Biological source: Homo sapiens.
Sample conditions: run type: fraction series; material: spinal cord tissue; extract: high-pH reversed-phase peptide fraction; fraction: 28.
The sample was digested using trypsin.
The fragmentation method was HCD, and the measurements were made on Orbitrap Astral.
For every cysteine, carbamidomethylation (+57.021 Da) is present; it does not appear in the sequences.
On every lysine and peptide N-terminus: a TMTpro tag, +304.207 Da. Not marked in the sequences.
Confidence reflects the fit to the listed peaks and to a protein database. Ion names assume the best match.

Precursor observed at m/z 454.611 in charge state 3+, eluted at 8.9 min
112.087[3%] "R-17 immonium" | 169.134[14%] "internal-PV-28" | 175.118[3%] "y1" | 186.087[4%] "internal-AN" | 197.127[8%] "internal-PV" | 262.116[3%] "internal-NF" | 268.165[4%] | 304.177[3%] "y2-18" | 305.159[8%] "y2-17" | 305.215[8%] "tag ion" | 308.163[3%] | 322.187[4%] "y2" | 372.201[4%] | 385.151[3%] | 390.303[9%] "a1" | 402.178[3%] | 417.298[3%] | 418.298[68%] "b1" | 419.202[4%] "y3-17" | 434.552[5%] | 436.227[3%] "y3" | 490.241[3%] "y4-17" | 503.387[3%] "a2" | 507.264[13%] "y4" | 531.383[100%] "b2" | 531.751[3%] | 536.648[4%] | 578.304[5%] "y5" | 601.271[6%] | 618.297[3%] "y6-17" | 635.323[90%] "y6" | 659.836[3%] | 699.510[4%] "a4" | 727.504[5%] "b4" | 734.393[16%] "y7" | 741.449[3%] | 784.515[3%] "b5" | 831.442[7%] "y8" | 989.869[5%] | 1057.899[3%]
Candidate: ILPVGAANFR (confident)
PTMs: only the fixed ones | Elemental formula: C57[13C]7H105N15[15N]2O15 | Monoisotopic mass: 1360.8152 Da | Matched intensity: 89% | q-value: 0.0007 | Termini: one end was not made by the enzyme